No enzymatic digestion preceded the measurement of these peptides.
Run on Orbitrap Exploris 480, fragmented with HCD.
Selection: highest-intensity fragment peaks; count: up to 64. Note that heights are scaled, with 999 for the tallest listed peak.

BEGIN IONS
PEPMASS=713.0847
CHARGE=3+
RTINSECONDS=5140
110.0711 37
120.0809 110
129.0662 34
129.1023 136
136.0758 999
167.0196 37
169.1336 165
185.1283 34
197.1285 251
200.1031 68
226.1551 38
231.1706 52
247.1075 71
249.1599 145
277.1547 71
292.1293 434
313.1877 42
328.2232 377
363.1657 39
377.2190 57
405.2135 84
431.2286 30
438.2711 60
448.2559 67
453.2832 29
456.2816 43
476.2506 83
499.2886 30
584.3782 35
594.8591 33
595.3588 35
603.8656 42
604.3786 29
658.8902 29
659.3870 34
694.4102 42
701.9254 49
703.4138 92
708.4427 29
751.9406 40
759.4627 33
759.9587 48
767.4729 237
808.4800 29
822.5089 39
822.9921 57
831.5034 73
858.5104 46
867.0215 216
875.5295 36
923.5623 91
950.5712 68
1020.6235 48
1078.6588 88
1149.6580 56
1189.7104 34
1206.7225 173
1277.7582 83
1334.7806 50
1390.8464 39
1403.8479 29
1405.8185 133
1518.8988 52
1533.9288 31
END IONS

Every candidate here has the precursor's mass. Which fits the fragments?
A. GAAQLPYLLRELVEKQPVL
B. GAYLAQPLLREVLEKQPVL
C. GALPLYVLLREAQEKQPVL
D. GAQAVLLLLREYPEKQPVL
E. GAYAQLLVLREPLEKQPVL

Best fit: B
For the b and y ions, the match counts are 6 for A, 13 for B, 5 for C, 5 for D and 10 for E.

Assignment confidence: 0.99
Matched peaks:
mz,ion
129.0662,b2
136.0758,immonium Y
169.1336,PV-CO internal
185.1283,LA internal
197.1285,PV internal
200.1031,AQ internal
231.1706,y2
249.1599,YL-CO internal
277.1547,YL internal
292.1293,b3
313.1877,LAQ internal
328.2232,y3
377.2190,a4
405.2135,b4
438.2711,y4-H2O
448.2559,a5
453.2832,KQPV internal
456.2816,y4
476.2506,b5
499.2886,LEKQ internal
584.3782,y5
708.4427,PLLREV internal
767.4729,y13^2+
822.9921,y14-NH3^2+
831.5034,y14^2+
858.5104,y15-NH3^2+
867.0215,y15^2+
923.5623,y16^2+
1533.9288,y13